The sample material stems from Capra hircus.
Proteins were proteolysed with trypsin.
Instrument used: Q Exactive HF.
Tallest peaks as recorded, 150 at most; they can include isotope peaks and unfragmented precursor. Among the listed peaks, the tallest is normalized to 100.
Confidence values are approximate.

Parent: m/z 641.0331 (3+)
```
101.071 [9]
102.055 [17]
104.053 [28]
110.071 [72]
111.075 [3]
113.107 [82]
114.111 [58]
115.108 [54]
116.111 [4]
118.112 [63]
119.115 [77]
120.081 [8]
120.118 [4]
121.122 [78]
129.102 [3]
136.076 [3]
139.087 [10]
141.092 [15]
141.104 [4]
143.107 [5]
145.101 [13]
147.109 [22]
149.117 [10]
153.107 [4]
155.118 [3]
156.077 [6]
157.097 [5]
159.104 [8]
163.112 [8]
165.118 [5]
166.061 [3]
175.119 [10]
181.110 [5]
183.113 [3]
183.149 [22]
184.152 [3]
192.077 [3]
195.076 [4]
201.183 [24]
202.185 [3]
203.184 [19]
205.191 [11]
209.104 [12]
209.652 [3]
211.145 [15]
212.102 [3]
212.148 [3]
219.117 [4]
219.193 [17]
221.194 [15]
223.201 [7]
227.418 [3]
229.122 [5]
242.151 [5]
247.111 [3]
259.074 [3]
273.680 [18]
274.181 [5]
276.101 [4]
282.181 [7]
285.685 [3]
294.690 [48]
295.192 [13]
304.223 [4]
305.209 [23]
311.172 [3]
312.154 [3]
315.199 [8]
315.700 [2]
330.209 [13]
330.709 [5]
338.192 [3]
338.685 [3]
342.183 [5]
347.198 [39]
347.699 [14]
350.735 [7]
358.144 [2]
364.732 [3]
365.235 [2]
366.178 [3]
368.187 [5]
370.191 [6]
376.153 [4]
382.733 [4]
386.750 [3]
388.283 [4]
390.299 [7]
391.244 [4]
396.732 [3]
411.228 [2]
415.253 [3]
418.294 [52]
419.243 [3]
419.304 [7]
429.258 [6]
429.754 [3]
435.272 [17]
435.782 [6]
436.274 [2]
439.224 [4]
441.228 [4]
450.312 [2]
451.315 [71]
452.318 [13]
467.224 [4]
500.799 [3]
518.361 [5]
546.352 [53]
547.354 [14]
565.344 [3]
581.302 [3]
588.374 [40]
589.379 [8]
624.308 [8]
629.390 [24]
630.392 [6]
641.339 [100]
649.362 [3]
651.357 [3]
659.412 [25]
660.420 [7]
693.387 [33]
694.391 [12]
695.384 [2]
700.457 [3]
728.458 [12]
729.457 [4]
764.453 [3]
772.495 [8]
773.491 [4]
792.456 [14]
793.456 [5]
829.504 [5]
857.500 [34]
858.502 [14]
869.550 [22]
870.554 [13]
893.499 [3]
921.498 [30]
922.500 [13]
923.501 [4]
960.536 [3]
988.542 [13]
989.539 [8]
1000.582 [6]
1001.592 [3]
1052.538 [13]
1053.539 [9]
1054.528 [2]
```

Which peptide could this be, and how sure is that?
[+304.2054]-LQM[+15.9949]VEMPLAHK[+304.2054]
Confidence: 99%
Other possibilities: none

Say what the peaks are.
113.11 (reporter); 121.12 (reporter); 119.12 (reporter); 110.07 (H immonium); 451.32 (y1); 118.11 (reporter); 114.11 (reporter); 115.11 (reporter); 546.35 (b2); 418.29 (b1); 294.69 (y2(2+)); 588.37 (y2); 857.50 (b5-CH4SO); 693.39 (b3); 921.50 (b5); 104.05 (M immonium); 659.41 (y3); 629.39 (b3-CH4SO); 305.21 (tag ion); 869.55 (y5); 183.15 (internal PL-CO); 102.06 (E immonium); 435.27 (y5(2+)); 211.15 (internal PL); 858.50 (b5-CH4SO iso1); 792.46 (b4); 547.35 (b2 iso1); 452.32 (y1 iso1); 330.21 (y3(2+)); 1052.54 (b6); 988.54 (b6-CH4SO); 870.55 (y5 iso1); 295.19 (y2(2+) iso1); 922.50 (b5 iso1); 728.46 (b4-CH4SO); 209.10 (internal AH); 694.39 (b3 iso1); 101.07 (Q immonium); 1053.54 (b6 iso1); 589.38 (y2 iso1); 772.50 (y4); 989.54 (b6-CH4SO iso1); 390.30 (a1); 282.18 (internal PLA); 660.42 (y3 iso1); 630.39 (b3-CH4SO iso1); 1000.58 (y6); 330.71 (y3(2+) iso1); 793.46 (b4 iso1); 518.36 (a2); 342.18 (internal MPL); 120.12 (reporter); 376.15 (internal M[+15.9949]VE); 923.50 (b5 iso2); 729.46 (b4-CH4SO iso1); 276.10 (internal QM[+15.9949]); 116.11 (reporter); 247.11 (internal M[+15.9949]V); 111.08 (H immonium iso1); 500.80 (y6(2+)); 386.75 (y4(2+)); 893.50 (a5); 184.15 (internal PL-CO iso1); 1001.59 (y6 iso1); 212.15 (internal PL iso1); 358.14 (internal EMP)

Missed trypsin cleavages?
Missed cleavages: none.

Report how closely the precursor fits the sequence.
Error in ppm: -0.6 (calculated m/z 641.0335).

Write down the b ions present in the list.
b1, b2, b3, b4, b5 and b6.